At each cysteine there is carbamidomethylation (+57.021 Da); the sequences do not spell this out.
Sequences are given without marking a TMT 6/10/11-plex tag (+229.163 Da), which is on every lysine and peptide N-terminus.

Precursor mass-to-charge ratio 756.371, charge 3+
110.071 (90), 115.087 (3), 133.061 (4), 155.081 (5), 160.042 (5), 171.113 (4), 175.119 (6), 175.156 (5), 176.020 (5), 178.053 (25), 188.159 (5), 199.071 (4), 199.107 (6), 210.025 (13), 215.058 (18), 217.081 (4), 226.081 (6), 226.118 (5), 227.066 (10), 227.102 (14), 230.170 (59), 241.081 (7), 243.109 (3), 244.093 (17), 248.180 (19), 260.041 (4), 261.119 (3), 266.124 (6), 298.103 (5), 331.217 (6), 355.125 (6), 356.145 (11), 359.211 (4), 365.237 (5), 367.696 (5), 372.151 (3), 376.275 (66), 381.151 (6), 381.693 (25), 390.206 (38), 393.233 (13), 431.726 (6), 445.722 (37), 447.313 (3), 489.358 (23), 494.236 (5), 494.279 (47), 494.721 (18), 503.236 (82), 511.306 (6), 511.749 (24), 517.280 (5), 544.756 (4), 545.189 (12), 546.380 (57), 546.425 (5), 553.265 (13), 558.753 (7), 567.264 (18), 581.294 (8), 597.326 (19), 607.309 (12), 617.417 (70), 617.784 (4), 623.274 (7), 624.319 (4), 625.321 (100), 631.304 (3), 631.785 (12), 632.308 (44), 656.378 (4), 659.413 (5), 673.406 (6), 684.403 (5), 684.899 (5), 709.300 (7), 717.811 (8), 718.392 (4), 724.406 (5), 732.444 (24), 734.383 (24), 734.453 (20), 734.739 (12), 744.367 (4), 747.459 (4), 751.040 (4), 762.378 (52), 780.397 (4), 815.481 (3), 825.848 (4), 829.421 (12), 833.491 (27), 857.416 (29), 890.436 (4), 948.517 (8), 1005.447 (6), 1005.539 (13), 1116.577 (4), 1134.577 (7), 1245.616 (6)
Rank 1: YTMHQDQEGDTDAGLK
Probability: 0.99
Chemical formula: C90[13C]8H153N23[15N]2O34S
Monoisotopic mass: 2266.0942 Da
Cleavages seen: 15 of 15
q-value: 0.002
From protein: Microtubule-associated protein tau (MAPT, P10636)
Protein positions: 29-44
Residues the ladder does not order: none
Peak assignments: b3 (625.321) | Imm-H (110.071) | b6(2+) (503.236) | y4 (617.417) | y1 (376.275) | tag ion (230.170) | y3 (546.380) | b4 (762.378) | b2 (494.279) | b5(2+) (445.722) | y6 (833.491) | b4(2+) (381.693) | y5 (732.444) | a4 (734.383) | y2 (489.358) | a3 (597.326) | b7(2+) (567.264) | b6-NH3(2+) (494.721) | QD internal (244.093) | b1 (393.233) | y8 (1005.539) | b8(2+) (631.785) | b3-H2O (607.309) | y7 (948.517) | b10(2+) (717.811) | b7-NH3(2+) (558.753) | y9 (1134.577) | b10-NH3(2+) (709.300) | b8-NH3(2+) (623.274) | HQ internal (266.124) | HQD internal (381.151) | y10-NH3 (1245.616) | a1 (365.237) | b5 (890.436) | y9-H2O (1116.577) | DT internal (217.081) | GL internal (171.113) | DT-H2O internal (199.071) | b12(2+) (825.848) | b4-H2O (744.367) | y6-H2O (815.481) | QDQ internal (372.151)

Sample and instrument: Sampled organism(s): Homo sapiens. Sample conditions: treatment: in vitro phosphorylation by ZAP70. The protease used was trypsin.